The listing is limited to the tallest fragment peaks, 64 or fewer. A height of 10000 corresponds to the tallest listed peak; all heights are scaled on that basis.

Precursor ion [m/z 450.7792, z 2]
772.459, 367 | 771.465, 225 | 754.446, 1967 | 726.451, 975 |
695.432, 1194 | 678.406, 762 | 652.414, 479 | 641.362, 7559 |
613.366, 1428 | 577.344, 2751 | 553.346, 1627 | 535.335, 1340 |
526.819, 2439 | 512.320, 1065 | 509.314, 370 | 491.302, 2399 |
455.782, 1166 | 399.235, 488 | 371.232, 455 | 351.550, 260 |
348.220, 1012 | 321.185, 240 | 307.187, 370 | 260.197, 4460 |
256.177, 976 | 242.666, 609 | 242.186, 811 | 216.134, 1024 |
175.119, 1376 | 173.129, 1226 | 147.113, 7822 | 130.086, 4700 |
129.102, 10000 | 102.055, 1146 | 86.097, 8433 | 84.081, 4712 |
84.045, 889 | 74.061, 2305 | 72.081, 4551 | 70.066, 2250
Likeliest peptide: KLEAQAIK - 80%; or LREIELK - 5%
The evidence is split between these peptides.
Peak identities, assuming the first: 147.113 (y1 +K) | 260.197 (y2 +I) | 772.459 (y7) | 242.186 (b2 +KL) | 371.232 (b3 +E) | 641.362 (b6 +AQA) | 321.185 (b6(2+)) | 754.446 (b7 +I) | 129.102 (y1-H2O) | 130.086 (y1-NH3) | 613.366 (a6) | 726.451 (a7) | 84.045 (E-H2O immonium) | 84.081 (K-NH3 immonium) | 86.097 (L/I immonium) | 102.055 (E immonium)

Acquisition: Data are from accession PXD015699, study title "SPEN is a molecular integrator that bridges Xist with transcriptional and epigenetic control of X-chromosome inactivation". Sample organism: Mus musculus. Enzymatic digestion was performed using trypsin. For these measurements the instrument was Q Exactive HF-X and fragmentation was done by HCD.